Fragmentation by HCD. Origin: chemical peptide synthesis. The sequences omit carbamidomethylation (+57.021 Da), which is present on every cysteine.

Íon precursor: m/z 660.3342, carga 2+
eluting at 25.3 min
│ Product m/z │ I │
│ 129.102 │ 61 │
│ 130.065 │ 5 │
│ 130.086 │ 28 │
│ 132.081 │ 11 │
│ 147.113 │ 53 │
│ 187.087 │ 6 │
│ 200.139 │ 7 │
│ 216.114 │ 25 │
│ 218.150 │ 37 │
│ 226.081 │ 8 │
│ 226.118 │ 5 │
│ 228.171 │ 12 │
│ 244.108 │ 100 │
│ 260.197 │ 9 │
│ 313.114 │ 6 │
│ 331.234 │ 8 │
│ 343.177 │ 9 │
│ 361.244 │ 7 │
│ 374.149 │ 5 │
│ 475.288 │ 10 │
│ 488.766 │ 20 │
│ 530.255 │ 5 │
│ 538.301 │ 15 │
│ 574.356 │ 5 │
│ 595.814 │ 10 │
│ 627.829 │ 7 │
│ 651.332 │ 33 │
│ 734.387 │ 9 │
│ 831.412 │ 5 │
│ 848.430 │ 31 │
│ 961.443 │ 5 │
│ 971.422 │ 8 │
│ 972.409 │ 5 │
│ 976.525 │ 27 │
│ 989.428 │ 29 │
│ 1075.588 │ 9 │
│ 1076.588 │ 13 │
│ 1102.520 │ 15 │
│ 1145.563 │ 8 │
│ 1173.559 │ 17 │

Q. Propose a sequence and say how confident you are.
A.
1) ENSMLREEIAK, 0.99

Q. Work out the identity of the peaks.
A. y1-18 (129.102), y1-17 (130.086), y1 (147.113), y2-18 (200.139), y2 (218.150), b2-18 (226.081), b3-18 (313.114), y3 (331.234), y10^2+ (595.814), p-18^2+ (651.332), a8 (961.443), b8-18 (971.422), b8-17 (972.409), b8 (989.428), b9 (1102.520), a10 (1145.563), b10 (1173.559)

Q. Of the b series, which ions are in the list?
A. b8, b9 and b10.

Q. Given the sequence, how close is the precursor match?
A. The theoretical value, m/z 660.3348, yields a relative error of -0.9 ppm.

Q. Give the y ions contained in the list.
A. y1, y2, y3 and y10.